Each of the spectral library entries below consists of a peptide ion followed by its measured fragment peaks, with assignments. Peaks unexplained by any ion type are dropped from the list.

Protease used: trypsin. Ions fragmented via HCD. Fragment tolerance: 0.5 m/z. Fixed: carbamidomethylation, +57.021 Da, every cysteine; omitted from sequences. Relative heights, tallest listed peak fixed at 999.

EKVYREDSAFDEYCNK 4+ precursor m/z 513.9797
102.08  184 "a1"
120.19  999 "immonium F"
136.16  536 "immonium Y"
147.08  94 "y1"
261.17  201 "y2"
357.19  77 "b3"
414.71  71 "y6++"
421.19  749 "y3"
422.16  164 "y3 isotope"
539.77  440 "b9++"
584.23  659 "y4"
585.20  242 "y4 isotope"
613.41  286 "b10++"
670.95  627 "b11++"
713.18  305 "y5"
714.21  153 "y5 isotope"
735.56  247 "b12++"
810.26  63 "y6-H2O"
828.24  260 "y6"
829.27  122 "y6 isotope"
Match confidence: 98%

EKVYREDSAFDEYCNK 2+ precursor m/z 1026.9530
120.15  121 "immonium F"
129.13  945 "y1-H2O"
136.19  219 "immonium Y"
147.13  111 "y1"
230.13  96 "a2"
240.16  259 "b2-H2O"
261.14  893 "y2"
357.26  288 "b3"
404.14  304 "y3-NH3"
421.21  825 "y3"
422.16  250 "y3 isotope"
567.18  229 "y4-NH3 or y9++"
584.25  719 "y4"
676.31  245 "b5"
695.28  147 "y5-H2O"
713.18  999 "y5"
714.22  276 "y5 isotope"
805.37  393 "b6"
806.23  115 "b6 isotope"
828.32  332 "y6"
829.21  204 "y6 isotope"
898.68  379 "y14++"
920.46  781 "b7"
921.43  181 "b7 isotope"
1340.63  106 "b11"
1632.60  193 "b13"
1633.60  244 "b13 isotope"
Match confidence: 99%